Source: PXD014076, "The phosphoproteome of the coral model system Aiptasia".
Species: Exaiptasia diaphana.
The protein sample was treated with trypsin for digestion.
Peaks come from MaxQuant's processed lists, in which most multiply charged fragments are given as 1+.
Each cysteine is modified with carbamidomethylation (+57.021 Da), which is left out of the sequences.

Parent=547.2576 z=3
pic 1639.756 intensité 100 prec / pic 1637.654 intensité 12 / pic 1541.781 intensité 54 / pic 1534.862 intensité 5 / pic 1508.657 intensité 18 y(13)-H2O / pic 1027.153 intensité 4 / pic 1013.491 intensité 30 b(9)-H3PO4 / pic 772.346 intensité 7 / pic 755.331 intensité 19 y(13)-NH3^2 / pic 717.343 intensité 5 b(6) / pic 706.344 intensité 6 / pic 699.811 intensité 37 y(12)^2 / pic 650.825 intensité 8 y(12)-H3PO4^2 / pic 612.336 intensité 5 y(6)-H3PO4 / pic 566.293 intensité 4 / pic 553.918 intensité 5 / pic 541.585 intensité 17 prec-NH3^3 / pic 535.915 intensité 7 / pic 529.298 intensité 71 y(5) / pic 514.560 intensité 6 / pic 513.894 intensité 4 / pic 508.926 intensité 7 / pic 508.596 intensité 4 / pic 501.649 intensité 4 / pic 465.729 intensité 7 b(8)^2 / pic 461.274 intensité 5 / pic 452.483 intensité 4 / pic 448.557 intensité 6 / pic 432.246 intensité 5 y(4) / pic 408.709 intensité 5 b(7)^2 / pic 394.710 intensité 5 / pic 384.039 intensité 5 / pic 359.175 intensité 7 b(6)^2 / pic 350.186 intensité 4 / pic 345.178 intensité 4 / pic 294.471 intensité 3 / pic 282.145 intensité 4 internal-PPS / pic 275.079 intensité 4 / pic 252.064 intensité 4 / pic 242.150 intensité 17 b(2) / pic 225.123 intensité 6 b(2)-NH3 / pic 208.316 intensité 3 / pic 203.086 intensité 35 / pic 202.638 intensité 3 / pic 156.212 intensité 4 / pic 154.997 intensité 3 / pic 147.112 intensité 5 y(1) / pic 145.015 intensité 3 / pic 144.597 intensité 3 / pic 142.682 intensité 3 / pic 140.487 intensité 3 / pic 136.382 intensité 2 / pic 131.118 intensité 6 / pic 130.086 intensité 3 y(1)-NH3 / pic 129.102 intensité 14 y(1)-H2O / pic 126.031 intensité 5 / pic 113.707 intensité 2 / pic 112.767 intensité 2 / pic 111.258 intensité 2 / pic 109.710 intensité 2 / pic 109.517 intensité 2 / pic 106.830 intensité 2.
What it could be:
#1 IQNHSHVNT(+79.97)PPSTK 0.99
Mods: phosphorylation on T9
Calculated mass: 1638.7515 Da
Precursor mass error: -0.3 ppm
Intensity explained: 60%
Backbone bonds with an ion: 7 of 13
Source protein: Neurobeachin (A0A913XNZ7)
Residues: 149-162
Taxon: Exaiptasia diaphana
Observed mass: 1638.751 Da